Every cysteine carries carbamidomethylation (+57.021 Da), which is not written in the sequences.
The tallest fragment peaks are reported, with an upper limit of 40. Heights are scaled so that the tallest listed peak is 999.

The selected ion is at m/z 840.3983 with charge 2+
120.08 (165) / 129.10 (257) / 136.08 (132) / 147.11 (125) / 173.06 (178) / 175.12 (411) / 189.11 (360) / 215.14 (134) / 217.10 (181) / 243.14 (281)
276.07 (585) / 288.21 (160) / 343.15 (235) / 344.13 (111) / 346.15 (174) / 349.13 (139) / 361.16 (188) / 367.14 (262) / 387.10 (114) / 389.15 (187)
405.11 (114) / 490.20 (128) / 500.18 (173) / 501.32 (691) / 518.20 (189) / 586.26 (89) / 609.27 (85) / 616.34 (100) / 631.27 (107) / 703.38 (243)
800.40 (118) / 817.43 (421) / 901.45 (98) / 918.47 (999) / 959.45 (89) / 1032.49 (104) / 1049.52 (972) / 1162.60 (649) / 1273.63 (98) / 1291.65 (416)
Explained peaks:
175.12,y1
215.14,internal-IE-CO
243.14,internal-IE
276.07,b2
288.21,y2
361.16,a3
389.15,b3
490.20,a4
500.18,b4-H2O
501.32,y4
518.20,b4
616.34,y5
703.38,y6
800.40,y7-NH3
817.43,y7
901.45,y8-NH3
918.47,y8
1032.49,y9-NH3
1049.52,y9
1162.60,y10
1273.63,y11-H2O
1291.65,y11
Assignment: DCIELMTNSDNVIR, 99%
Formula: C67H114N20O26S2
Monoisotopic mass: 1678.7655 Da
Explained intensity: 72%
Neutral mass: 1678.782 Da

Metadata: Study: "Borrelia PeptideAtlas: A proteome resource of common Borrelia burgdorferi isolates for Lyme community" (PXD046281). This sample is of Borreliella burgdorferi origin. Recorded for this sample: strain: B31; time: stationary phase; method: Q Exactive.